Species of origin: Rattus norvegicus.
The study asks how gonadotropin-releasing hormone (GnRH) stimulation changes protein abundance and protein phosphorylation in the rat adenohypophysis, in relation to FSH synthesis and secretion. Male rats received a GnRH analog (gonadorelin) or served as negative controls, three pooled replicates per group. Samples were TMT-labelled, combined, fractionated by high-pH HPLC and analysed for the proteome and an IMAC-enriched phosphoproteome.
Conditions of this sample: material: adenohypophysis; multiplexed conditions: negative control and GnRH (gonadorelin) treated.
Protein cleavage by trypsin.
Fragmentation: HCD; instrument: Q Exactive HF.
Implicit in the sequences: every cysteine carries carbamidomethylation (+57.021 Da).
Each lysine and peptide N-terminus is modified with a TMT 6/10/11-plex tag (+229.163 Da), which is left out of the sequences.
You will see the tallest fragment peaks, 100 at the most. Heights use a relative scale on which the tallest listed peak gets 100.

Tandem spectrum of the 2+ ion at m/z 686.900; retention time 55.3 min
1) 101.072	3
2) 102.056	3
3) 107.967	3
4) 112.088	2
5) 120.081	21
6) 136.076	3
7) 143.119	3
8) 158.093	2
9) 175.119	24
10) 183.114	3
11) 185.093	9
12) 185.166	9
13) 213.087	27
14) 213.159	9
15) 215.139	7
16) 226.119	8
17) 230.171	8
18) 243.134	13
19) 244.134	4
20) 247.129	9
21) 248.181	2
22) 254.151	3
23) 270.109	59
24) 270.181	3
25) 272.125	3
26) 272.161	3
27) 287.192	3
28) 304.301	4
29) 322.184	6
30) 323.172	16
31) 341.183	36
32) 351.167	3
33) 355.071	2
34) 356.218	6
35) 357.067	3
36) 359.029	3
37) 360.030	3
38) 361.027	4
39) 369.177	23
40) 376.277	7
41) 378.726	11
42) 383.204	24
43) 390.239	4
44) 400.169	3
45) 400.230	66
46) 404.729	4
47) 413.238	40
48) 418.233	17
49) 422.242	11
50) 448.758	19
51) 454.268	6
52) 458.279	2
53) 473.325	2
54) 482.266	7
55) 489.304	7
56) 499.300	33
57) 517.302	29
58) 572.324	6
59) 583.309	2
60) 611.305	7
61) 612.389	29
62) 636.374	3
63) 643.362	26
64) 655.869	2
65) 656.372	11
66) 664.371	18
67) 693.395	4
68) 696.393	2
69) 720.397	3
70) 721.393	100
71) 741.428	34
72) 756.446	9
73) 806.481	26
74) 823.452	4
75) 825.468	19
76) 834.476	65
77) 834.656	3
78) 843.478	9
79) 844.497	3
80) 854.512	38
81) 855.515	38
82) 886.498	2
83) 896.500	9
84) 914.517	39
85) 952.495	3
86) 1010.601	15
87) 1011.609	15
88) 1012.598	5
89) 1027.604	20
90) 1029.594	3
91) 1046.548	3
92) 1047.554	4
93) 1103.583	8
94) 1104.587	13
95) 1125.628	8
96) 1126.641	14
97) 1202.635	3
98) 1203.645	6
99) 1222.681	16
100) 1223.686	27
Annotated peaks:
| m/z | ion |
|---|---|
| 247.13 | y2 +LD |
| 458.28 | b2 +DL |
| 572.32 | b3 +N |
| 643.36 | b4 +A |
| 756.45 | b5 +L |
| 843.48 | b6 +S |
| 914.52 | b7 +A |
| 1027.60 | b8 +L |
| 825.47 | b6-H2O |
| 896.50 | b7-H2O |
| 230.17 | intact tag |
Best match: DLNALSALVLD 90%
Mods: only the fixed ones | Chemical formula: C58[13C]4H106N13[15N]O20 | Matched intensity: 12% | Bonds covered: 8 of 10 | Residues the ladder does not order: D1-L2, L10-D11
Likely interfering peptide: GMVFGIPDGVLELVPQR, charge 3, m/z 686.06; its peaks: y1 175.12, y3 400.23, b2 418.23, y4 499.30, b3 517.30, b4 664.37, b5 721.39, y6 741.43, b6 834.48, y7 854.51, y9 1010.60, b8 1046.55, b9 1103.58, y10 1125.63, y11 1222.68